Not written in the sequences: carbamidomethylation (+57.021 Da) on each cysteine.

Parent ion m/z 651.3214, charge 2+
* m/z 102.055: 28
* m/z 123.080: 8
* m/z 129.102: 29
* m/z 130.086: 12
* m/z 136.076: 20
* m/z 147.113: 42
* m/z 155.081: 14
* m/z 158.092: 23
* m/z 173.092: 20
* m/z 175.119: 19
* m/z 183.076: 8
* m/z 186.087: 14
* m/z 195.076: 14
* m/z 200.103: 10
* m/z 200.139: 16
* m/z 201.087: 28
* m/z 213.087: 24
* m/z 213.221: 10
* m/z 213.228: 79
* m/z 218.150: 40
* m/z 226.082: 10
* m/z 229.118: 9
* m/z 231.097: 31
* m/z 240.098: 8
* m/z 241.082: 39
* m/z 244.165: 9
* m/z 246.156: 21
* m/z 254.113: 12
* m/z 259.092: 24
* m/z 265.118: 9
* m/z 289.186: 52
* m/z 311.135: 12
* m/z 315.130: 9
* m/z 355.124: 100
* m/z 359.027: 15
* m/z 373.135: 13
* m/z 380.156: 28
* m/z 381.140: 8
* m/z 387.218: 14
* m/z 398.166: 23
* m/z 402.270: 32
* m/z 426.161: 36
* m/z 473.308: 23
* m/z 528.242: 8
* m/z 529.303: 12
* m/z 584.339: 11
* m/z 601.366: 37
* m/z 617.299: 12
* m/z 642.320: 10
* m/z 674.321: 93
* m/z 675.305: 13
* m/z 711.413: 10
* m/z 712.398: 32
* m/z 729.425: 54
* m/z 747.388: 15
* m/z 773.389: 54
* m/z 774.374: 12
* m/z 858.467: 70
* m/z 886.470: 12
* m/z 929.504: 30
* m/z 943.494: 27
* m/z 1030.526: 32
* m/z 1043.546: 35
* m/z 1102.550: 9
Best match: EENAEQQALAAK
Estimated probability: 99%
Not ruled out: nothing close
Modifications: none; Elemental formula: C53H88N16O22; Calculated monoisotopic mass: 1300.6259 Da; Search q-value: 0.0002; Protein's organism: Homo sapiens
Marked peaks: 355.12 = b3-H2O | 858.47 = y8 | 729.43 = y7 | 289.19 = y3 | 147.11 = y1 | 218.15 = y2 | 241.08 = b2-H2O | 601.37 = y6 | 426.16 = b4-H2O | 1043.55 = y10 | 712.40 = y7-NH3 | 402.27 = y4 | 231.10 = a2 | 929.50 = y9 | 129.10 = y1-H2O | 102.06 = a1 | 201.09 = int AE | 259.09 = b2 | 158.09 = int NA-CO | 473.31 = y5 | 173.09 = int AE-CO | 200.14 = y2-H2O | 186.09 = int NA | 373.14 = b3 | 130.09 = y1-NH3 | 584.34 = y6-NH3 | 642.32 = precursor-H2O(2+) | 200.10 = int QA | 315.13 = int ENA | 183.08 = int AE-H2O

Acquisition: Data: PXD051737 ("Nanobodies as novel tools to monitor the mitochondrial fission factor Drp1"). Species sampled: Homo sapiens. Sample details: strain: U2OS; material: cell lysate pull-down (bound fraction); extract: nanotrap immunoprecipitation. Cleavage enzyme: trypsin. Instrument | Q Exactive HF. Charge deconvolution was applied to those fragments whose charge was readable.